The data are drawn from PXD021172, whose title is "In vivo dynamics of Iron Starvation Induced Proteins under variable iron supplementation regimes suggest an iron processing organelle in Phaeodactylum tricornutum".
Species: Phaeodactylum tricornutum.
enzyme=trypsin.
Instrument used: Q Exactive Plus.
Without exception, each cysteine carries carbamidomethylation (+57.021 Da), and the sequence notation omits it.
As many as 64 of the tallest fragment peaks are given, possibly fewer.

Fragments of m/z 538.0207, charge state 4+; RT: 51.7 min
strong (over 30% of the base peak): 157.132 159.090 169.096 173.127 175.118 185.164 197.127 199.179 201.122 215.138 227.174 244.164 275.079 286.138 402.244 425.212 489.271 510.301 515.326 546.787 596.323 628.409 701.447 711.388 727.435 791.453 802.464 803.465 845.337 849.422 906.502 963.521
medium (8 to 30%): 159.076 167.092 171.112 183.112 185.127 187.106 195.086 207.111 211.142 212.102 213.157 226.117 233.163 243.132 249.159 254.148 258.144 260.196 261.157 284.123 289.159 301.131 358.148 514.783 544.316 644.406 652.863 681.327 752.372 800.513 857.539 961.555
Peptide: GHYTEGAELVDSVM(+15.99)EVIRK (confidence 90%)
Modified residues: oxidation on M14
Calculated mass: 2148.0521 Da
Error: +0.7 ppm
Neutral mass: 2148.054 Da
Peaks accounted for: 167.092 a2, 195.086 b2, 358.148 b3, 489.271 y8++, 546.787 y9++, 596.323 y10++, 644.406 y5, 652.863 y11++, 845.337 b8